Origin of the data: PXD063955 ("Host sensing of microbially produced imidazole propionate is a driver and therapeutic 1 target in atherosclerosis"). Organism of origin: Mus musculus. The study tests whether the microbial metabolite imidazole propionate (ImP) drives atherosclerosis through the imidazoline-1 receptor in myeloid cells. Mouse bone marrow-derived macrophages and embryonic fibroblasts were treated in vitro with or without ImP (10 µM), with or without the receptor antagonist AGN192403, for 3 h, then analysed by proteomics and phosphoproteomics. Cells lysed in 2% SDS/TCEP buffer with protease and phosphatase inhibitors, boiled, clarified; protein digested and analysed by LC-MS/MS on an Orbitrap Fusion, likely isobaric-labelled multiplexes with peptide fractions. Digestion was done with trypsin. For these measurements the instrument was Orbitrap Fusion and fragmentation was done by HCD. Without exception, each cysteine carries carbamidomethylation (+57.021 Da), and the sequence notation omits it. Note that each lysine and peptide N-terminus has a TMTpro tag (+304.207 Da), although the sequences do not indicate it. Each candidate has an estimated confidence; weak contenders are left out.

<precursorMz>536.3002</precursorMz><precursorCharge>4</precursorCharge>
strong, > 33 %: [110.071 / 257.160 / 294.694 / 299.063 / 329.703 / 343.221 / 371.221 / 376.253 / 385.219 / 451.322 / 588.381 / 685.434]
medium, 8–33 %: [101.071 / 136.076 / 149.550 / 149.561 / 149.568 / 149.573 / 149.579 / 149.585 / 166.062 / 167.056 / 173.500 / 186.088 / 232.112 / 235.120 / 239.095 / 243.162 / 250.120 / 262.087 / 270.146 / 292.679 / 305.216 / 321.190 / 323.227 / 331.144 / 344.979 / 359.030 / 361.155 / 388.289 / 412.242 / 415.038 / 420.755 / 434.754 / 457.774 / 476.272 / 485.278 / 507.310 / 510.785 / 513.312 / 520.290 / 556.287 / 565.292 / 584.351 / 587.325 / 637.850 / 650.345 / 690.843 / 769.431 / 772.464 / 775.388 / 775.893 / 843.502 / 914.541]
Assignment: AHAGQVTCVAASPHK, 99%
Modified residues: only the fixed ones
Formula: C80[13C]14H154N24[15N]4O26S
Precursor error: +2.6 ppm
Cleavages seen: 14 of 14
Source protein: Methylosome protein WDR77 (Wdr77, Q99J09)
Precursor neutral mass: 2141.172 Da
Residues the ladder does not order: none
Peak assignments: imm. Q = 101.07, imm. H = 110.07, internal GQ = 186.09, internal PH = 235.12, b2²⁺ = 257.16, internal TC = 262.09, b3²⁺ = 292.68, y2²⁺ = 294.69, cleaved tag = 305.22, b4²⁺ = 321.19, internal CVA = 331.14, y3²⁺ = 343.22, internal VTC = 361.16, b1 = 376.25, b5²⁺ = 385.22, b6²⁺ = 434.75, y1 = 451.32, y6²⁺ = 457.77, b7-H2O²⁺ = 476.27, b7²⁺ = 485.28, y7²⁺ = 507.31, b2 = 513.31, y12³⁺ = 520.29, b8-H2O²⁺ = 556.29, b8²⁺ = 565.29, b3 = 584.35, y8²⁺ = 587.33, y2 = 588.38, y9²⁺ = 637.85, b10²⁺ = 650.35, y3 = 685.43, b5 = 769.43, y4 = 772.46, y5 = 843.50, y6 = 914.54